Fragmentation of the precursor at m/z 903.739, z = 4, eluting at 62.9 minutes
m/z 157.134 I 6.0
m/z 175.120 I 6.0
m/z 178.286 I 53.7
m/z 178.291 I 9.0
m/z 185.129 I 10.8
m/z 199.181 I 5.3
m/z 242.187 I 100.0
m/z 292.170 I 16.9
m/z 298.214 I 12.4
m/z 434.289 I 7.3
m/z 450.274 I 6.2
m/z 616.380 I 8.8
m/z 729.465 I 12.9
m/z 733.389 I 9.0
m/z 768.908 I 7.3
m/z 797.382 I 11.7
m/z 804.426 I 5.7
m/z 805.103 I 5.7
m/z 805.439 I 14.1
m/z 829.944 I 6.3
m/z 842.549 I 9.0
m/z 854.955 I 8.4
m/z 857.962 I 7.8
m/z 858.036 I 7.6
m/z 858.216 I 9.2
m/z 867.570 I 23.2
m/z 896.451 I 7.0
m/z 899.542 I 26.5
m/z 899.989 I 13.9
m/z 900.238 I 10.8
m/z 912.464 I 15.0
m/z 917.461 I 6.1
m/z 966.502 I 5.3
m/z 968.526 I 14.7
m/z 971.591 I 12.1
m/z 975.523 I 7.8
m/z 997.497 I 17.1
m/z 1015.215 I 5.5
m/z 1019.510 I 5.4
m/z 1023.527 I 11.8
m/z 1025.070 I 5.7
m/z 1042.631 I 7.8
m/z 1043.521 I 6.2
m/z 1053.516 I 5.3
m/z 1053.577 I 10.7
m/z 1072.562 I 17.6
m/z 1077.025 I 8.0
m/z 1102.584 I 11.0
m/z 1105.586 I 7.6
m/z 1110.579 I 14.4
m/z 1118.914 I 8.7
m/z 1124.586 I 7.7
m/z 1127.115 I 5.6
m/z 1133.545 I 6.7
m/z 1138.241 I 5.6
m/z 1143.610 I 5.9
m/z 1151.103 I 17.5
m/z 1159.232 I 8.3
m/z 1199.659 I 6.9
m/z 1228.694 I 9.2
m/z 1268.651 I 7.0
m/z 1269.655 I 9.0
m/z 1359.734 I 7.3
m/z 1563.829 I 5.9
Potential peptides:
1. LALVGDAAHTIHPLAGQGVNLGFMDAAELIAELKR: very likely
Modified residues: none
Elemental formula: C161H263N45O47S
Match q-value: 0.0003
Species: Escherichia coli
Measured neutral mass: 3610.927 Da
Order taken from the database: L1-A2, G5-D6, A7-H12, P13-N20, D25-A26, A31-K34
Interpreted peaks:
1072.56: y31 3+
968.53: b20 2+
805.44: y23 3+ 13C
729.47: y6
298.21: b3
971.59: y8
185.13: b2
1053.58: b22 2+
1228.69: y11
842.55: y7
616.38: y5
1042.63: y9
1105.59: y32 3+
1359.73: y12
1199.66: b12
175.12: y1
157.13: a2
1563.83: y14
1025.07: b21 2+
805.10: y23 3+
1127.12: b23 2+
1015.22: y29 3+

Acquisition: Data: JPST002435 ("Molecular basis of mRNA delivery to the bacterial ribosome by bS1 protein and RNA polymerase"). Source organism: Escherichia coli. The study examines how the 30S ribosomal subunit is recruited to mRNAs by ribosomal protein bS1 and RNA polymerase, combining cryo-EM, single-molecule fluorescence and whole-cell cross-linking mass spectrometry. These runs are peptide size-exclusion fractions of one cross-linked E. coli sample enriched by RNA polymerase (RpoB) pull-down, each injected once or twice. Conditions of this sample: fraction: peptide SEC fraction 5. The proteins were cleaved with trypsin. Recorded with HCD fragmentation (instrument: Orbitrap Fusion Lumos).